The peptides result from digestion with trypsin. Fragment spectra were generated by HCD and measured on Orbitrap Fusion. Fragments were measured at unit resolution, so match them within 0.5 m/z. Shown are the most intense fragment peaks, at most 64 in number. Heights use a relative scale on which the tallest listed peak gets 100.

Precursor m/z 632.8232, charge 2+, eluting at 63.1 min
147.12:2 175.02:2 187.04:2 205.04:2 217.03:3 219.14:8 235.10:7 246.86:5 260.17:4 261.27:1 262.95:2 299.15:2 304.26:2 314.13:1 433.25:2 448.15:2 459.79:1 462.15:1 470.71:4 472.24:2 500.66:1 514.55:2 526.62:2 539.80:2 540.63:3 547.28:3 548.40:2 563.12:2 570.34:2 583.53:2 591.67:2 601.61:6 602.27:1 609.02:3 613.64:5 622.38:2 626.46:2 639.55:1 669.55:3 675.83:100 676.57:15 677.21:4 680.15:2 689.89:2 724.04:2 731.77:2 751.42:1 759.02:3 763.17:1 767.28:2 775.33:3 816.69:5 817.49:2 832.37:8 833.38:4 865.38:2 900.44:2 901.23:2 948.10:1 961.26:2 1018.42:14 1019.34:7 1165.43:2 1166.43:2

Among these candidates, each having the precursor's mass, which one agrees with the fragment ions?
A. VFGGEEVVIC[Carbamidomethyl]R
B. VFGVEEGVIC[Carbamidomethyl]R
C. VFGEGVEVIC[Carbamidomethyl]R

Option C: VFGEGVEVIC[Carbamidomethyl]R. The matched b and y ions number 11 for A, 10 for B and 14 for C.

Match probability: 99%
Assigned peaks: 219.14 a2, 547.28 y4, 548.40 y4 iso1, 775.33 y6, 832.37 y7, 833.38 y7 iso1, 1018.42 y9, 1019.34 y9 iso1, 1165.43 y10, 1166.43 y10 iso1